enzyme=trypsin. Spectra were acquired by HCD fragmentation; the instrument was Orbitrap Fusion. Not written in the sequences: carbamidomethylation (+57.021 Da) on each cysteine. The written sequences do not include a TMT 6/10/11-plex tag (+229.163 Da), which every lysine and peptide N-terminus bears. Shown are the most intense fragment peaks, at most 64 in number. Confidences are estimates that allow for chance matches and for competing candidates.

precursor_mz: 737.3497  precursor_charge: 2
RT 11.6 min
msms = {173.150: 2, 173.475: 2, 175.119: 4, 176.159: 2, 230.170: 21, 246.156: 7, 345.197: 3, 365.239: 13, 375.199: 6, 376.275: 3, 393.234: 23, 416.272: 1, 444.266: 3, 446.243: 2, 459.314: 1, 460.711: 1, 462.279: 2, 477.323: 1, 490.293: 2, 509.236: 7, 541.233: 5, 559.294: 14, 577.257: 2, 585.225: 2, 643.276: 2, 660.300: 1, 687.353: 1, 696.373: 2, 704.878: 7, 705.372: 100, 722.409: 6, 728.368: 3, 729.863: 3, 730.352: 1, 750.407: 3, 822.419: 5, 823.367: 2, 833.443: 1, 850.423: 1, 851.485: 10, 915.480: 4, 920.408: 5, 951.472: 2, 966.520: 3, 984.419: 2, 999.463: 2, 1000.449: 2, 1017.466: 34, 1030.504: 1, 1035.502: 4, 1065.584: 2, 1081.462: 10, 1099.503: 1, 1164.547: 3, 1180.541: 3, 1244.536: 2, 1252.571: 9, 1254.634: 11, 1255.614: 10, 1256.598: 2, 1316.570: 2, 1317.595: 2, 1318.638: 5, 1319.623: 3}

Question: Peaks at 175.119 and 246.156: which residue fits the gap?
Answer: Peak-to-peak difference 71.037; matches alanine (A), residue mass 71.037.

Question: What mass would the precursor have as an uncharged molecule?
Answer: 1472.685 Da, found by subtracting 1.00728 from the m/z and multiplying the difference by 2.

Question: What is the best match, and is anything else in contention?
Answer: YPPYM[+15.9949]SDEAR
Estimated probability: 99%
Alternative assignments: none found

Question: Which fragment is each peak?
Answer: y1 (175.119); cleaved tag (230.170); y2 (246.156); a1 (365.239); y3 (375.199); b1 (393.234); b2 (490.293); y9-CH4SO 2+ (509.236); y9 2+ (541.233); y5 (577.257); y6-CH4SO (660.300); a4 (722.409); b4 (750.407); b5-CH4SO (833.443); y8-CH4SO (920.408); y8 (984.419); y9-CH4SO (1017.466); b7-CH4SO (1035.502); y9 (1081.462); b7 (1099.503); b8-CH4SO (1164.547)

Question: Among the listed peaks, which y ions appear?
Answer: y1, y2, y3, y5, y8 and y9.

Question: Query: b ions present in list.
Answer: b1, b2, b4 and b7.

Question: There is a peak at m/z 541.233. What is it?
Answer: m/z 541.233 is assigned as y9 2+, that is, the last 9 residues (PPYMSDEAR), charge 2+.

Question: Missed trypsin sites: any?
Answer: None were missed.